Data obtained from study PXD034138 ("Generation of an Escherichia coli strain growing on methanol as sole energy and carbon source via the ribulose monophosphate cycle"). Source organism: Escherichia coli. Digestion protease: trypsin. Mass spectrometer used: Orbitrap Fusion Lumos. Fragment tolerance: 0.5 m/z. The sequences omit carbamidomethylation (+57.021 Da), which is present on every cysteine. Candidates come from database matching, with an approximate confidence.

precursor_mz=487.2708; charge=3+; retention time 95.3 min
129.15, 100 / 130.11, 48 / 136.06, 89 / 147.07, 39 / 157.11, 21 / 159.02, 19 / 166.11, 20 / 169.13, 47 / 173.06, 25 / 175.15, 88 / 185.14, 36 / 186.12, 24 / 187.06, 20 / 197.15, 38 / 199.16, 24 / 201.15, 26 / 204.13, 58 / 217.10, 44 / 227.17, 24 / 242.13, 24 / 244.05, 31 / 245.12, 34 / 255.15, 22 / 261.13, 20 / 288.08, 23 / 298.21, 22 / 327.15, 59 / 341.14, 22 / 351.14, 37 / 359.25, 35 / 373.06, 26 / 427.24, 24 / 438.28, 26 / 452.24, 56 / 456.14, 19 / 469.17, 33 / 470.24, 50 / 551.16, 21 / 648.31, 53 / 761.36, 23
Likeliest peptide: MLKPDNLPVTFGK
ID confidence: almost certain
Runners-up: n/a
PTMs: none; Molecular formula: C67H110N16O18S; Mass error: +0.1 ppm; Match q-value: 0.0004; Protein match: ADP-ribose pyrophosphatase (nudF, P83843); Organism: Escherichia coli
Assignments: 147.07 [y1] | 204.13 [y2] | 351.14 [y3] | 452.24 [y4] | 551.16 [y5] | 648.31 [y6] | 761.36 [y7] | 438.28 [y8++] | 245.12 [b2] | 470.24 [b4] | 129.15 [y1-H2O] | 341.14 [b6-H2O++] | 217.10 [a2]